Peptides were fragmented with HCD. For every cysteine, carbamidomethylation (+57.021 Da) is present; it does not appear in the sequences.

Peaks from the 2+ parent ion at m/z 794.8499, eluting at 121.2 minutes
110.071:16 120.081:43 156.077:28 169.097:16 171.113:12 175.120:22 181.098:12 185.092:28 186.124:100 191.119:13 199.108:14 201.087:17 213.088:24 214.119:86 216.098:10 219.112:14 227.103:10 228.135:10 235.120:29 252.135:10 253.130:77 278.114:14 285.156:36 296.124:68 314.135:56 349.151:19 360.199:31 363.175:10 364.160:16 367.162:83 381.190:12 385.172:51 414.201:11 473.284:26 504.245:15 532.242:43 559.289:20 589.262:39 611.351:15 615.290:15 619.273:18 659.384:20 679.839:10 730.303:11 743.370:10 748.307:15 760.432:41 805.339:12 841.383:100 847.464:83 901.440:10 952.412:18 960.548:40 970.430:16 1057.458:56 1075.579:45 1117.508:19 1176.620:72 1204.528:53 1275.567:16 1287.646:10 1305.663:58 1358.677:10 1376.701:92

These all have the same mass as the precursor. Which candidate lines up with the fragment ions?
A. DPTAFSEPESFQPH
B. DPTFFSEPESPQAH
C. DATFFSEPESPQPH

DPTAFSEPESFQPH, choice A.

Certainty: 99%
Ion assignments: 110.071 -> imm. H, 120.081 -> imm. F, 156.077 -> y1, 171.113 -> int(PT-CO), 181.098 -> int(PT-H2O), 185.092 -> a2, 191.119 -> int(AF-CO), 199.108 -> int(PT), 213.088 -> b2, 219.112 -> int(AF), 227.103 -> int(EP), 235.120 -> y2-H2O, 253.130 -> y2, 296.124 -> b3-H2O, 314.135 -> b3, 363.175 -> y3-H2O, 364.160 -> y3-NH3, 367.162 -> b4-H2O, 381.190 -> y3, 385.172 -> b4, 504.245 -> a5, 532.242 -> b5, 589.262 -> int(PESFQ), 615.290 -> y5, 619.273 -> b6, 730.303 -> b7-H2O, 841.383 -> y7, 952.412 -> y8-H2O, 970.430 -> y8, 1057.458 -> y9, 1204.528 -> y10, 1275.567 -> y11